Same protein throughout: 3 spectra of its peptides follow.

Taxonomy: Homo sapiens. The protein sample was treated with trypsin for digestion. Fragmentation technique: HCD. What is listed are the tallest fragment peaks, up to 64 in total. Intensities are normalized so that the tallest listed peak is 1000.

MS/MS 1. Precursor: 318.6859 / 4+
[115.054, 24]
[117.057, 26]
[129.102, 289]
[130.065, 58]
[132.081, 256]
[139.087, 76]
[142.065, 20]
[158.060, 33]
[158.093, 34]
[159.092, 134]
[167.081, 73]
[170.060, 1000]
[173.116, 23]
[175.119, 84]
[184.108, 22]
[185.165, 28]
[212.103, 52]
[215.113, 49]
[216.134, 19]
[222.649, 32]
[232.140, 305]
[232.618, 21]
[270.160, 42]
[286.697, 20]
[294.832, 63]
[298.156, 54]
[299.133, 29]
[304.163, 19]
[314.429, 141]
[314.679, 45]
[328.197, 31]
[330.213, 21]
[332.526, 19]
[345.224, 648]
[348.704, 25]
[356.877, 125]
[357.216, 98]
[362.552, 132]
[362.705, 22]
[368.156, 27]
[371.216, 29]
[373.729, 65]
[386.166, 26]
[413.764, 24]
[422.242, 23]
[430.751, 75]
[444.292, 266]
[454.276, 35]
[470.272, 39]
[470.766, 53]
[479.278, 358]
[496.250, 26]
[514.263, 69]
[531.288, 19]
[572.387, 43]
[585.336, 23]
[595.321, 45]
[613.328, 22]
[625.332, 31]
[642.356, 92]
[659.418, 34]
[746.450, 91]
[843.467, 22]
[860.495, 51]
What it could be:
#1 WKPNSSKVLGR | 99%
Peaks accounted for:
[115.054, 24] "unknown"
[117.057, 26] "unknown"
[129.102, 289] "unknown"
[130.065, 58] "unknown"
[132.081, 256] "unknown"
[139.087, 76] "unknown"
[142.065, 20] "unknown"
[158.060, 33] "unknown"
[158.093, 34] "b2++"
[159.092, 134] "immonium W"
[167.081, 73] "unknown"
[170.060, 1000] "unknown"
[173.116, 23] "y3++"
[175.119, 84] "y1"
[184.108, 22] "internal PN-CO"
[185.165, 28] "unknown"
[212.103, 52] "internal PN"
[215.113, 49] "y2-NH3"
[216.134, 19] "internal SK"
[222.649, 32] "y4++"
[232.140, 305] "y2"
[232.618, 21] "unknown"
[270.160, 42] "unknown"
[286.697, 20] "y5++"
[294.832, 63] "unknown"
[298.156, 54] "b2-NH3"
[299.133, 29] "internal PNS"
[304.163, 19] "unknown"
[314.429, 141] "parent-NH3++++"
[314.679, 45] "parent-NH3++++ M+1"
[328.197, 31] "y3-NH3"
[330.213, 21] "y6++"
[332.526, 19] "unknown"
[345.224, 648] "y3"
[348.704, 25] "unknown"
[356.877, 125] "unknown"
[357.216, 98] "unknown"
[362.552, 132] "y10+++"
[362.705, 22] "unknown"
[368.156, 27] "unknown"
[371.216, 29] "unknown"
[373.729, 65] "y7++"
[386.166, 26] "internal PNSS"
[413.764, 24] "unknown"
[422.242, 23] "unknown"
[430.751, 75] "y8++"
[444.292, 266] "y4"
[454.276, 35] "unknown"
[470.272, 39] "y9-H2O++"
[470.766, 53] "y9-NH3++"
[479.278, 358] "y9++"
[496.250, 26] "unknown"
[514.263, 69] "internal PNSSK"
[531.288, 19] "unknown"
[572.387, 43] "y5"
[585.336, 23] "unknown"
[595.321, 45] "unknown"
[613.328, 22] "internal PNSSKV"
[625.332, 31] "unknown"
[642.356, 92] "unknown"
[659.418, 34] "y6"
[746.450, 91] "y7"
[843.467, 22] "y8-NH3"
[860.495, 51] "y8"

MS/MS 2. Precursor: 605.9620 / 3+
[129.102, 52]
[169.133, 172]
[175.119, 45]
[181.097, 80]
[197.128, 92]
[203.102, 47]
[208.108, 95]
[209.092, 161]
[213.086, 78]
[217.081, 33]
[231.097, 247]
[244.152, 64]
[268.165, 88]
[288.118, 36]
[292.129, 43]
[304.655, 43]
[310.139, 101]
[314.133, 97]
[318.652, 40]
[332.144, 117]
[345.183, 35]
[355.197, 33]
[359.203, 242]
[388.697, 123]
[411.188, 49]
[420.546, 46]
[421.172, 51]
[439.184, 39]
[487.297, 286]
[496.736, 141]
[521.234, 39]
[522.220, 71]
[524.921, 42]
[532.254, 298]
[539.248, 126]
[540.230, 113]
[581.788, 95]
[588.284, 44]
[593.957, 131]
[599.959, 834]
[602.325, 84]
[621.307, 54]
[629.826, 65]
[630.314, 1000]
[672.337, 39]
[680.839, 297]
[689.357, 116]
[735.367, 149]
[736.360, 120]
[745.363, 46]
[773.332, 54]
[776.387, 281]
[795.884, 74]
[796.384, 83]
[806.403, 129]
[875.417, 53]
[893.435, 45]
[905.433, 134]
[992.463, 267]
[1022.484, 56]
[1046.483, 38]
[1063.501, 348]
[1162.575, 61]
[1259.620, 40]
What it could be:
#1 QPTETPVASQ[Deamidated]SSDKPSR | 99%
Peaks accounted for:
[129.102, 52] "unknown"
[169.133, 172] "internal PV-CO"
[175.119, 45] "y1"
[181.097, 80] "unknown"
[197.128, 92] "internal PV"
[203.102, 47] "internal TE-CO"
[208.108, 95] "b2-H2O"
[209.092, 161] "b2-NH3"
[213.086, 78] "internal TE-H2O"
[217.081, 33] "internal SQ[Deamidated]"
[231.097, 247] "internal TE"
[244.152, 64] "y4++"
[268.165, 88] "internal PVA"
[288.118, 36] "internal ASQ[Deamidated]"
[292.129, 43] "unknown"
[304.655, 43] "unknown"
[310.139, 101] "b3-NH3"
[314.133, 97] "internal TET-H2O"
[318.652, 40] "unknown"
[332.144, 117] "internal TET"
[345.183, 35] "y6++"
[355.197, 33] "internal PVAS"
[359.203, 242] "y3"
[388.697, 123] "y7++"
[411.188, 49] "unknown"
[420.546, 46] "unknown"
[421.172, 51] "unknown"
[439.184, 39] "b4-NH3"
[487.297, 286] "y4"
[496.736, 141] "y9++"
[521.234, 39] "unknown"
[522.220, 71] "unknown"
[524.921, 42] "unknown"
[532.254, 298] "y10++"
[539.248, 126] "b5-H2O"
[540.230, 113] "b5-NH3"
[581.788, 95] "y11++"
[588.284, 44] "unknown"
[593.957, 131] "unknown"
[599.959, 834] "parent-H2O+++"
[602.325, 84] "y5"
[621.307, 54] "y12-H2O++"
[629.826, 65] "unknown"
[630.314, 1000] "y12++"
[672.337, 39] "y6-NH3"
[680.839, 297] "y13++"
[689.357, 116] "y6"
[735.367, 149] "b7-H2O"
[736.360, 120] "unknown"
[745.363, 46] "y14++"
[773.332, 54] "unknown"
[776.387, 281] "y7"
[795.884, 74] "y15++"
[796.384, 83] "y15++ M+1"
[806.403, 129] "b8-H2O"
[875.417, 53] "unknown"
[893.435, 45] "b9-H2O"
[905.433, 134] "y8"
[992.463, 267] "y9"
[1022.484, 56] "b10-H2O"
[1046.483, 38] "y10-NH3"
[1063.501, 348] "y10"
[1162.575, 61] "y11"
[1259.620, 40] "y12"

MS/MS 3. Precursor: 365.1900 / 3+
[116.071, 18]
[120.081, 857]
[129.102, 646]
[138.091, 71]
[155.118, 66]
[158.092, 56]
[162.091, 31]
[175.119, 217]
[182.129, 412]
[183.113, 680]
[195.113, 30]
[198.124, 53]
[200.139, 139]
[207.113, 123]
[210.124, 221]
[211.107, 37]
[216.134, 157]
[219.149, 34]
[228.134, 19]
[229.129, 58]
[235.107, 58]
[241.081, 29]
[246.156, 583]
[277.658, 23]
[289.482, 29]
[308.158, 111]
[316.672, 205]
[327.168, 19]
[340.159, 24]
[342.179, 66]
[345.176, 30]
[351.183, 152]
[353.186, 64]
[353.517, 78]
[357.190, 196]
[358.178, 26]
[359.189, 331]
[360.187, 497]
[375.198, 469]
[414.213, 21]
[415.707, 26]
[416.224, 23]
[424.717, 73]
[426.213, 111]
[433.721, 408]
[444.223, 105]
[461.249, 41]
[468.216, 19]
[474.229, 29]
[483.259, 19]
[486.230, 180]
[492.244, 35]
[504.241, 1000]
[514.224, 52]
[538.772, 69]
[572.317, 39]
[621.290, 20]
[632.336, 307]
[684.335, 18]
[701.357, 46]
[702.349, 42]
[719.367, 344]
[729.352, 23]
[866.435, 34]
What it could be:
#1 QVFSKEEAR | 90%
Peaks accounted for:
[116.071, 18] "unknown"
[120.081, 857] "immonium F"
[129.102, 646] "unknown"
[138.091, 71] "unknown"
[155.118, 66] "unknown"
[158.092, 56] "y1-NH3"
[162.091, 31] "unknown"
[175.119, 217] "y1"
[182.129, 412] "unknown"
[183.113, 680] "unknown"
[195.113, 30] "unknown"
[198.124, 53] "internal SK-H2O"
[200.139, 139] "a2"
[207.113, 123] "internal FS-CO"
[210.124, 221] "b2-H2O"
[211.107, 37] "b2-NH3"
[216.134, 157] "internal SK"
[219.149, 34] "unknown"
[228.134, 19] "b2"
[229.129, 58] "y2-NH3"
[235.107, 58] "internal FS"
[241.081, 29] "unknown"
[246.156, 583] "y2"
[277.658, 23] "unknown"
[289.482, 29] "y7+++"
[308.158, 111] "y5-NH3++"
[316.672, 205] "y5++"
[327.168, 19] "internal SKE-H2O"
[340.159, 24] "unknown"
[342.179, 66] "unknown"
[345.176, 30] "internal SKE"
[351.183, 152] "b6-H2O++"
[353.186, 64] "unknown"
[353.517, 78] "unknown"
[357.190, 196] "b3-H2O"
[358.178, 26] "b3-NH3"
[359.189, 331] "parent-H2O+++"
[360.187, 497] "b6++"
[375.198, 469] "b3"
[414.213, 21] "unknown"
[415.707, 26] "b7-H2O++"
[416.224, 23] "unknown"
[424.717, 73] "unknown"
[426.213, 111] "unknown"
[433.721, 408] "y7++"
[444.223, 105] "b4-H2O"
[461.249, 41] "unknown"
[468.216, 19] "unknown"
[474.229, 29] "unknown"
[483.259, 19] "y8++"
[486.230, 180] "y4-H2O"
[492.244, 35] "internal FSKE"
[504.241, 1000] "y4"
[514.224, 52] "unknown"
[538.772, 69] "unknown"
[572.317, 39] "b5-H2O"
[621.290, 20] "unknown"
[632.336, 307] "y5"
[684.335, 18] "unknown"
[701.357, 46] "b6-H2O"
[702.349, 42] "b6-NH3"
[719.367, 344] "b6"
[729.352, 23] "unknown"
[866.435, 34] "y7"

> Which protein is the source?
Cell division cycle-associated protein 3 (CDCA3, Q99618).

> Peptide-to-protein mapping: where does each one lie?
QVFSKEEAR (148-156), QPTETPVASQSSDKPSR (157-173), WKPNSSKVLGR (188-198).

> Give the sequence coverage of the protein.
37 out of 268 residues (14%).